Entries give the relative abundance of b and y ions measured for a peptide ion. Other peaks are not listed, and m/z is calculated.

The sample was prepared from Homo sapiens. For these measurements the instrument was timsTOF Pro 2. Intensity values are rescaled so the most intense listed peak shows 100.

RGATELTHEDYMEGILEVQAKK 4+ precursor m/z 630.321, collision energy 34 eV
555.762/39 b10++
573.372/37 y5+
637.294/100 b11++
702.414/30 y6+
702.814/45 b12++
729.389/81 b7+
767.336/52 b13++
795.846/46 b14++
815.499/33 y7+
852.388/32 b15++
866.448/26 b8+
895.443/45 y15++
928.583/21 y8+
985.604/49 y9+

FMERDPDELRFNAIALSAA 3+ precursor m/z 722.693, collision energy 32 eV
248.124/10 y3+
432.245/38 y5+
517.293/57 y10++
564.260/38 b4+
718.835/79 b11++
776.340/98 b6+
811.375/55 b13++
867.917/79 b14++
891.367/57 b7+
903.436/89 b15++
959.978/100 b16++
1003.494/73 b17++
1039.012/53 b18++

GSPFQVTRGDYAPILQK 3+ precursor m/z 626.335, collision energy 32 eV
388.255/53 y3+
523.257/100 b10++
598.392/8 y5+
604.788/88 b11++
631.349/62 y11++
669.429/28 y6+
680.883/50 y12++
744.912/65 y13++
818.446/72 y14++
866.973/61 y15++
1004.541/46 y9+

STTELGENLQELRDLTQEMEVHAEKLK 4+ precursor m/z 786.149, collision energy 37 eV
419.177/63 b4+
532.261/39 b5+
588.372/34 y5+
589.283/44 b6+
607.316/58 y10++
671.345/100 y11++
718.325/37 b7+
725.430/23 y6+
832.368/80 b8+
850.429/81 b15++
953.541/7 y8+
1084.582/30 y9+
1213.625/27 y10+

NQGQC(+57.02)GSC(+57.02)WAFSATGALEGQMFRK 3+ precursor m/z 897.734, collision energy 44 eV
243.109/69 b2+
300.130/76 b3+
428.189/68 b4+
450.282/41 y3+
504.768/51 y8++
540.287/63 y9++
568.798/75 y10++
581.323/48 y4+
588.219/63 b5+
619.322/66 y11++
654.840/44 y12++
698.356/8 y13++
709.381/84 y5+
732.273/73 b7+
766.403/91 y6+
771.890/83 y14++
807.409/56 y15++
892.304/29 b8+
895.445/59 y7+
900.448/69 y16++
980.464/46 y17++
1008.530/33 y8+
1023.980/100 y18++
1052.491/20 y19++
1078.383/67 b9+
1079.567/39 y9+
1132.506/44 y20++
1136.588/26 y10+
1149.420/37 b10+
1196.535/60 y21++
1225.046/67 y22++
1237.636/31 y11+
1289.075/52 y23++
1296.488/8 b11+
1308.673/51 y12+
1395.705/59 y13+
1542.773/38 y14+
1555.605/9 b14+

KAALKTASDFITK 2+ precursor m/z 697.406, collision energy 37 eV
248.160/100 y2+
384.261/57 b4+
508.313/54 y4+
512.355/76 b5+
684.440/48 b7+
710.372/99 y6+
781.409/81 y7+
882.457/24 y8+
886.499/85 b9+
1010.552/25 y9+
1146.652/71 b11+
1247.699/31 b12+

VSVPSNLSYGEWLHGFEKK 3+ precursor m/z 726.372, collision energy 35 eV
275.208/11 y2+
373.203/42 y6++
383.229/11 b4+
608.340/20 y5+
615.817/13 y10++
697.349/18 y11++
740.865/21 y12++
745.399/8 y6+
784.420/28 b8+
797.407/19 y13++
854.428/27 y14++
897.944/15 y15++
946.471/100 y16++
947.483/18 b9+
996.005/15 y17++
1039.521/17 y18++
1044.562/16 y8+
1173.605/14 y9+
1230.627/12 y10+
1480.722/13 y12+

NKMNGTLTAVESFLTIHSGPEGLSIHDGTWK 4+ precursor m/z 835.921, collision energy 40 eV
372.177/40 y6++
434.240/30 y3+
472.235/71 y8++
488.229/28 b4+
491.261/58 y4+
515.771/100 b10++
528.777/77 y9++
580.292/68 b11++
606.288/13 y5+
623.808/40 b12++
698.846/40 y13++
742.362/32 y14++
743.347/17 y6+
753.885/32 b14++
759.382/20 b7+
804.409/59 b15++
810.892/52 y15++
856.431/42 y7+
860.429/36 b8+
867.434/68 y16++
917.958/35 y17++
929.480/6 b17++
931.467/42 b9+
943.463/39 y8+
974.500/60 y18++
1001.507/65 b19++
1030.535/47 b10+
1048.034/75 y19++
1091.550/39 y20++
1143.065/88 b22++
1156.071/57 y21++
1159.578/34 b11+
1205.605/42 y22++
1241.124/17 y23++
1243.123/28 b24++
1246.610/21 b12+
1291.648/34 y24++
1339.664/27 y12+
1393.678/35 b13+
1425.708/12 b27++
1506.762/12 b14+

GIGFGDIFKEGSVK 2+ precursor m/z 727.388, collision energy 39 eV
228.134/85 b3+
375.203/100 b4+
390.235/50 y4+
432.224/42 b5+
519.277/80 y5+
547.251/53 b6+
647.372/76 y6+
660.335/71 b7+
794.441/54 y7+
807.404/24 b8+
907.525/62 y8+
1022.552/25 y9+
1064.541/13 b10+
1079.573/45 y10+
1121.563/37 b11+
1208.595/29 b12+
1226.642/35 y11+
1283.663/43 y12+
1307.663/18 b13+

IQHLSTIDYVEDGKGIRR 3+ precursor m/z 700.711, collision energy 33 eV
343.725/100 y6++
379.209/42 b3+
492.293/5 b4+
515.294/71 y9++
596.825/46 y10++
686.442/24 y6+
710.881/89 y12++
761.405/56 y13++
804.921/43 y14++
861.463/46 y15++
885.457/38 b16++
929.992/41 y16++
930.512/52 y8+
963.508/42 b17++
994.021/48 y17++
1414.685/39 b12+

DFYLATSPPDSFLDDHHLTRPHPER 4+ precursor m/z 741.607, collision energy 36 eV
263.103/65 b2+
426.166/100 b3+
539.250/77 b4+
610.287/61 b5+
640.342/44 y10++
697.855/34 y11++
711.335/31 b6+
755.369/44 y12++
798.367/51 b7+
811.911/33 y13++
885.445/50 y14++
928.961/36 y15++
986.475/39 y16++
1035.001/19 y17++
1083.527/35 y18++
1127.043/6 y19++
1177.567/42 y20++
1213.086/36 y21++
1213.574/15 b21++